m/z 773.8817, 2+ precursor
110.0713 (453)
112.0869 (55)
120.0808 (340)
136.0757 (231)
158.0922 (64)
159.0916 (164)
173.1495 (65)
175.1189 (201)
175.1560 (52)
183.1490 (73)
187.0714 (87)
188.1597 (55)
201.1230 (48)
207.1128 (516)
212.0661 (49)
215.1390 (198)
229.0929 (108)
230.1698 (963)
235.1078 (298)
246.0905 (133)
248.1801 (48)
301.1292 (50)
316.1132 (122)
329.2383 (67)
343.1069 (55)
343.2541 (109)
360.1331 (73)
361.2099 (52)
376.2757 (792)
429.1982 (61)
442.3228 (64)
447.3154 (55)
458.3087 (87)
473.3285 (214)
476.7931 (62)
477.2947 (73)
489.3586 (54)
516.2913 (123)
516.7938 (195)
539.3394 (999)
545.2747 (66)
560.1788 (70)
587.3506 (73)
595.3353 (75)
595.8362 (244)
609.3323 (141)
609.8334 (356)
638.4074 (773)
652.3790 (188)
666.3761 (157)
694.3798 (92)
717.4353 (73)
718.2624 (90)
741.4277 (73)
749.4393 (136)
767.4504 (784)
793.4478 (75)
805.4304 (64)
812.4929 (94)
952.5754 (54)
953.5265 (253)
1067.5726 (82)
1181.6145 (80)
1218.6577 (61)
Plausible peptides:
* SFMNNWEVYK[+229.1629], probability 0.99
Modified residues: a TMT 6/10/11-plex tag on K10; Formula: C69[13C]4H104N15[15N]O19S; Calculated monoisotopic mass: 1545.7489 Da; Error: -0.0 ppm; Cleavages seen: 8 of 9; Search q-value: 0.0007; Protein: ATP-dependent 6-phosphofructokinase, muscle type (Pfkm, P47857); Location: 377-386; Species: Mus musculus; Observed mass: 1545.749 Da; Order not fixed by the main ion series: S1-F2
Ion assignments: y1 at 376.28 | y2 at 539.34 | y3 at 638.41 | y4 at 767.45 | y5 at 953.53 | y6 at 1067.57 | y7 at 1181.61 | b2 at 235.11 | y4-H2O at 749.44 | a2 at 207.11 | internal NN at 229.09 | internal MN at 246.09 | internal NW at 301.13 | internal MNN at 360.13 | imm(F) at 120.08 | imm(Y) at 136.08 | imm(W) at 159.09 | whole tag at 230.17

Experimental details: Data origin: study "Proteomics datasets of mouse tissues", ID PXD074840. Species of origin: Mus musculus. Sample conditions: strain: C57BL/6N; sex: male and female mixed in TMT set. The digest was prepared with trypsin. The peptide ions were fragmented by HCD; the mass spectrometer was Orbitrap Exploris 240.